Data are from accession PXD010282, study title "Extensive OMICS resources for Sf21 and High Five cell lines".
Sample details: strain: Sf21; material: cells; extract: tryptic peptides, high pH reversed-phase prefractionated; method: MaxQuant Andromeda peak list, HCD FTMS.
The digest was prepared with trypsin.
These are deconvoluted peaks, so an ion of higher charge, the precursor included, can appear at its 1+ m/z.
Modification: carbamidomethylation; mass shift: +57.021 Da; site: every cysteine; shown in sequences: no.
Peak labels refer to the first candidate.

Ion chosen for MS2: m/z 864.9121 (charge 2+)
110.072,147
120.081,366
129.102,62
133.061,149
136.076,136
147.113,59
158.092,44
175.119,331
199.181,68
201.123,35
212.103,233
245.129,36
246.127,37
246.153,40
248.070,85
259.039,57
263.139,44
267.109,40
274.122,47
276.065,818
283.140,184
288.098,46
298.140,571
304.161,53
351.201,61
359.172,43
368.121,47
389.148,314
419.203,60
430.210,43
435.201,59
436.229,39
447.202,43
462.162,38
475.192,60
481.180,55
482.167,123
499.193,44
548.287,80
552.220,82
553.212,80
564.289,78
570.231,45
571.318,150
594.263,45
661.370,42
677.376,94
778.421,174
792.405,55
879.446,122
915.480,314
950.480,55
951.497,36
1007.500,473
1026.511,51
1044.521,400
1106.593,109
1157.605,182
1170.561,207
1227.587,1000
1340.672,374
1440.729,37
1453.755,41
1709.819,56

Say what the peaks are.
136.076 -> imm. Y | 158.092 -> y1-NH3+ | 175.119 -> y1+ | 246.127 -> int. CL-CO | 248.070 -> a2+ | 274.122 -> int. CL | 276.065 -> b2+ | 304.161 -> y2+ | 389.148 -> b3+ | 435.201 -> y3+ | 548.287 -> y4+ | 661.370 -> y5+ | 792.405 -> y6+ | 879.446 -> y7+ | 950.480 -> y8+ | 1007.500 -> y9+ | 1170.561 -> y10+ | 1227.587 -> y11+ | 1340.672 -> y12+ | 1453.755 -> y13+

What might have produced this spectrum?
DCLIGYGASMLLMER
Match confidence: confident, 99%